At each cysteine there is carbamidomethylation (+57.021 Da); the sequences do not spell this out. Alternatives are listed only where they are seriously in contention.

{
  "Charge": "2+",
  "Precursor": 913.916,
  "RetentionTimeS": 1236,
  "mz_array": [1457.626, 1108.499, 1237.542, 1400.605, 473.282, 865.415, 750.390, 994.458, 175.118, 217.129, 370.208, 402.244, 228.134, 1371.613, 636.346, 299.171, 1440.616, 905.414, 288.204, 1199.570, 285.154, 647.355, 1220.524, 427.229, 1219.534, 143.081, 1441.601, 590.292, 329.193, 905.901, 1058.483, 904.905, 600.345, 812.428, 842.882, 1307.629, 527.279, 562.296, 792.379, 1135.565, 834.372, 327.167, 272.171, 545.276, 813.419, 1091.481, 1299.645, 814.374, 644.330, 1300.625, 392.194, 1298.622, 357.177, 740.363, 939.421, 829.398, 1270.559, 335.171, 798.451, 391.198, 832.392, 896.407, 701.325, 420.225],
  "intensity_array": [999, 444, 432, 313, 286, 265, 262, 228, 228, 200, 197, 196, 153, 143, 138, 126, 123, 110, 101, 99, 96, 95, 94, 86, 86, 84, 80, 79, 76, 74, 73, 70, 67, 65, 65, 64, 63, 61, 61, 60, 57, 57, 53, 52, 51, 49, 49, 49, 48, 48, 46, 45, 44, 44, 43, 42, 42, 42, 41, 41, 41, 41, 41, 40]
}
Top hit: [+42.0106]-AAGKGYENEDNYANIR
Confidence: favoured, 80%
Runners-up: AAGK[+42.0106]GYENEDNYANIR - outside chance, 20%
Protein: Phosphatidylinositol-3,5-bisphosphate 3-phosphatase MTMR8 (MTMR8, Q96EF0)
Protein positions: 252-267
Observed mass: 1825.817 Da
Assignments for the leading candidate: 175.118 -> y1; 228.134 -> int NI; 288.204 -> y2; 299.171 -> int ANI; 370.208 -> b4; 402.244 -> y3; 427.229 -> b5; 473.282 -> y4; 562.296 -> a6; 590.292 -> b6; 636.346 -> y5; 701.325 -> b7-H2O; 750.390 -> y6; 865.415 -> y7; 904.905 -> precursor-H2O^2+; 905.414 -> precursor-H2O^2+ M+1; 994.458 -> y8; 1091.481 -> y9-NH3; 1108.499 -> y9; 1219.534 -> y10-H2O; 1220.524 -> y10-NH3; 1237.542 -> y10; 1400.605 -> y11; 1457.626 -> y12

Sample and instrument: Sample organism: Homo sapiens. Recorded for this sample: run type: fraction series; strain: Jurkat; material: cell lysate; extract: ubiquitinated peptides (COFRADIC enrichment); method: Q Exactive. Digested with trypsin. MS/MS fragmentation: HCD.